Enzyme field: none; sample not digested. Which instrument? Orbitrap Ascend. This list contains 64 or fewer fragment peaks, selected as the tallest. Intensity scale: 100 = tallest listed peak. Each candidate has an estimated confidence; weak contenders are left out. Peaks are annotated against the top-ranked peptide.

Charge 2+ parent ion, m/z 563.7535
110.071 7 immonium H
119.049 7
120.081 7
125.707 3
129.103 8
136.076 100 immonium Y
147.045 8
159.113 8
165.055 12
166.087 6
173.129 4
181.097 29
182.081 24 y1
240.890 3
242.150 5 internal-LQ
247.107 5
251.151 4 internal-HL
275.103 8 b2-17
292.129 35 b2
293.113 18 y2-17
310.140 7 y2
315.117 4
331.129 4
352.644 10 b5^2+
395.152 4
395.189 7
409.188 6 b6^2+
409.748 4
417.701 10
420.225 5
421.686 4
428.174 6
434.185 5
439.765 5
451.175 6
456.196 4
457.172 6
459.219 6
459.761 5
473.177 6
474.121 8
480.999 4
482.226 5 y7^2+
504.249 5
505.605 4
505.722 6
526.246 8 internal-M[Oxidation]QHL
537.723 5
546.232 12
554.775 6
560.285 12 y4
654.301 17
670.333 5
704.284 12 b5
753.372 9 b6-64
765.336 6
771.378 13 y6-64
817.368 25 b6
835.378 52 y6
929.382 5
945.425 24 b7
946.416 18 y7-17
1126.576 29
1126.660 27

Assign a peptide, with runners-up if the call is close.
YQM[Oxidation]QHLQY
Confidence: almost certain

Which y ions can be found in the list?
y1, y2, y4, y6 and y7.

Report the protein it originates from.
GRB10-interacting GYF protein 2 (GIGYF2, Q6Y7W6), residues 620 to 627.

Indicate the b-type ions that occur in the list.
b2, b5, b6 and b7.

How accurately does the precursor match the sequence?
The mass error is +1.0 ppm, as the calculated m/z is 563.7529.